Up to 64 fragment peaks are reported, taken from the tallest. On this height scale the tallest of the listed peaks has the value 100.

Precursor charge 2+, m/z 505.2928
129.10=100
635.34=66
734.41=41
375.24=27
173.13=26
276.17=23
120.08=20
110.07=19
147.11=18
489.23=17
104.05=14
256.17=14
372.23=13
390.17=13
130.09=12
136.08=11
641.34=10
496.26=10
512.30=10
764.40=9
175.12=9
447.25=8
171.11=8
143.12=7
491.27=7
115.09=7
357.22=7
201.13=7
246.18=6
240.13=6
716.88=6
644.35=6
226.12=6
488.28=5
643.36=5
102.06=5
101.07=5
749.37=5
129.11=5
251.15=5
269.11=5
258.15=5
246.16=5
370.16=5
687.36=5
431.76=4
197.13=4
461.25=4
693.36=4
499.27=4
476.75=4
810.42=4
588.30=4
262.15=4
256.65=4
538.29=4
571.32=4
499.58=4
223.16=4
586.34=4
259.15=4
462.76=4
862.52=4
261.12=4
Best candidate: FKVPYEVK - confident
Modified residues: none
Theoretical neutral mass: 1008.5644 Da
Backbone bonds with an ion: 6 of 7
From protein: N5-carboxyaminoimidazole ribonucleotide mutase (purE, A0A8S0XWE4)
Location: 30-37
Ion assignments:
129.10=100 = y1-18
635.34=66 = y5
734.41=41 = y6
375.24=27 = b3
173.13=26 = ?
276.17=23 = b2
120.08=20 = Imm-F
110.07=19 = ?
147.11=18 = y1
489.23=17 = ?
104.05=14 = ?
256.17=14 = ?
372.23=13 = ?
390.17=13 = int(PYE)
130.09=12 = y1-17
136.08=11 = Imm-Y
641.34=10 = ?
496.26=10 = ?
512.30=10 = ?
764.40=9 = b6
175.12=9 = ?
447.25=8 = ?
171.11=8 = ?
143.12=7 = ?
491.27=7 = ?
115.09=7 = ?
357.22=7 = b3-18
201.13=7 = ?
246.18=6 = y2
240.13=6 = ?
716.88=6 = ?
644.35=6 = ?
226.12=6 = ?
488.28=5 = ?
643.36=5 = ?
102.06=5 = Imm-E
101.07=5 = ?
749.37=5 = ?
129.11=5 = ?
251.15=5 = ?
269.11=5 = ?
258.15=5 = ?
246.16=5 = ?
370.16=5 = ?
687.36=5 = ?
431.76=4 = y7^2+
197.13=4 = ?
461.25=4 = ?
693.36=4 = ?
499.27=4 = ?
476.75=4 = ?
810.42=4 = ?
588.30=4 = ?
262.15=4 = ?
256.65=4 = ?
538.29=4 = y4
571.32=4 = ?
499.58=4 = ?
223.16=4 = ?
586.34=4 = ?
259.15=4 = b2-17
462.76=4 = ?
862.52=4 = y7
261.12=4 = ?

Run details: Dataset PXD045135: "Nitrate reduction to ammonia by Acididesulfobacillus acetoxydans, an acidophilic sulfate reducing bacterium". The sample derives from Acididesulfobacillus acetoxydans. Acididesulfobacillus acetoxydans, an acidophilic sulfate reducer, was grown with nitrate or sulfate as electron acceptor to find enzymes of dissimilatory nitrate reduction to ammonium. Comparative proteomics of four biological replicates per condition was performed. The digest was prepared with trypsin. Acquired on Orbitrap Exploris 480 with HCD.